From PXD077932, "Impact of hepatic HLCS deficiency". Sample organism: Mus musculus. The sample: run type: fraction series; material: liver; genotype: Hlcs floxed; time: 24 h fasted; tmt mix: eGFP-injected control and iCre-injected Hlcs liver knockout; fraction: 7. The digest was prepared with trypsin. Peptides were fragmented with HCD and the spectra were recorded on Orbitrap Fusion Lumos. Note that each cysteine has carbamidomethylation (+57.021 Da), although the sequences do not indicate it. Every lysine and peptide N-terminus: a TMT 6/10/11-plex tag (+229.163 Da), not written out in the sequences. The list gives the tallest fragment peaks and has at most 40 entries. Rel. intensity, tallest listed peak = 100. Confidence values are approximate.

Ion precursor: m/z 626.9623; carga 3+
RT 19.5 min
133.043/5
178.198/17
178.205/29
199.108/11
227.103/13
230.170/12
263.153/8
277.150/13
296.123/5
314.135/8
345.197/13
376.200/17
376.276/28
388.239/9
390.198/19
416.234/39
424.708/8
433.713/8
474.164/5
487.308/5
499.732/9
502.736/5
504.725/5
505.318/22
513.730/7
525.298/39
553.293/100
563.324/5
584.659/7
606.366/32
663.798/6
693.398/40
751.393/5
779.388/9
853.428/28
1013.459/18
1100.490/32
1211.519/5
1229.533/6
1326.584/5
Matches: {"DAHPESCCSTEK": "99%"}
Modifications: only the fixed ones | Chemical formula: C70[13C]8H125N19[15N]2O28S2 | Theoretical neutral mass: 1877.8653 Da | Cleavages seen: 11 of 11 | Source protein: Gametogenetin-binding protein 2 (Ggnbp2, Q5SV77) | Protein's organism: Mus musculus | Residues the ladder does not order: none
Identified fragments:
mz,ion
133.043,C(cam) immonium
199.108,int. PE-CO
227.103,int. PE
230.170,whole tag
277.150,b3²⁺
296.123,int. PES-H2O
314.135,int. PES
345.197,b1
376.276,y1
388.239,a2
390.198,b5²⁺
416.234,b2
424.708,b6-H2O²⁺
433.713,b6²⁺
474.164,int. PESC
487.308,y2-H2O
504.725,b7-H2O²⁺
505.318,y2
513.730,b7²⁺
525.298,a3
553.293,b3
606.366,y3
663.798,y9²⁺
693.398,y4
751.393,a5
779.388,b5
853.428,y5
1013.459,y6
1100.490,y7
1211.519,y8-H2O
1229.533,y8
1326.584,y9